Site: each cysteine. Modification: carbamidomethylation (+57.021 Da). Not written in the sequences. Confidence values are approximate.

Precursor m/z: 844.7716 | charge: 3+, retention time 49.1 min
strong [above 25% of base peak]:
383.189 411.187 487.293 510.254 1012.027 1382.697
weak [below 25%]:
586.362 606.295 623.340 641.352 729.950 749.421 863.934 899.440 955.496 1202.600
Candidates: {"[Gln->pyro-Glu]-QEGLVLLADEVYQENVYVPDKK": "probable, 90%"}
Precursor error: +5.3 ppm | Matched intensity: 79% | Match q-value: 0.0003 | Precursor neutral mass: 2531.293 Da
Peaks accounted for:
487.293	y4
1382.697	y11
411.187	b4
1012.027	y17(2+)
510.254	b5
1202.600	y10-NH3
955.496	y16(2+)
623.340	b6
586.362	y5
749.421	y6

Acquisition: The specimen is from Arabidopsis thaliana. Proteolytic enzyme: trypsin. The experiment used Q Exactive as its mass spectrometer.